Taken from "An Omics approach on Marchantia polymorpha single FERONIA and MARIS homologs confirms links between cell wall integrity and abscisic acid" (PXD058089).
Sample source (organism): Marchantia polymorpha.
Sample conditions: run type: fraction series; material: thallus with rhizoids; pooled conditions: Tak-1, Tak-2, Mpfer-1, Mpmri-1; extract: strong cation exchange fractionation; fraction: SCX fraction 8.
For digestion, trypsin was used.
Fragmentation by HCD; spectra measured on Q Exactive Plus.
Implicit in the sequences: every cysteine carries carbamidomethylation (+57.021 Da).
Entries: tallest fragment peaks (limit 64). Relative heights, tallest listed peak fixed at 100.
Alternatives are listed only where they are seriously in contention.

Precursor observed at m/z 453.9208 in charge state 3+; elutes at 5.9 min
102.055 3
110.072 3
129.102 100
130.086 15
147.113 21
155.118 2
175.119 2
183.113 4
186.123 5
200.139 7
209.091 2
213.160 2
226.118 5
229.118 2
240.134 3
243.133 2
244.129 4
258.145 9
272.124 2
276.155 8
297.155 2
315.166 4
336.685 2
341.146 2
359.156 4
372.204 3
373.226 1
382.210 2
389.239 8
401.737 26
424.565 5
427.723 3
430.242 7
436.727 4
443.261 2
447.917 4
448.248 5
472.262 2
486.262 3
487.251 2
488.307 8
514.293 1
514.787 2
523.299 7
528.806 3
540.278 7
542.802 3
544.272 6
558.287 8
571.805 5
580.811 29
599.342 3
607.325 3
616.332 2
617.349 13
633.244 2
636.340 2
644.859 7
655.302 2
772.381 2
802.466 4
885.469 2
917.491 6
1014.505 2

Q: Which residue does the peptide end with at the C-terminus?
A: Lysine, symbol K.

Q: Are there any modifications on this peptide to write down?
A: Nope.

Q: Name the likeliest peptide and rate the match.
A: KRLSEEVELEK
Certainty: high, 85%
Lower-ranked matches: KRLSEEEVLEK - very low, 10%
The peaks leave doubt about the order of one residue pair.

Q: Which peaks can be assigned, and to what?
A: 129.102 -> y(1)-H2O, 147.113 -> y(1), 130.086 -> y(1)-NH3, 617.349 -> y(5), 258.145 -> y(2)-H2O, 276.155 -> y(2), 389.239 -> y(3), 448.248 -> p-NH3+++, 447.917 -> p-H2O+++, 607.325 -> b(10)++, 486.262 -> b(8)++, 372.204 -> b(6)++, 599.342 -> y(5)-H2O, 542.802 -> b(9)++, 102.055 -> imm E, 616.332 -> y(10)++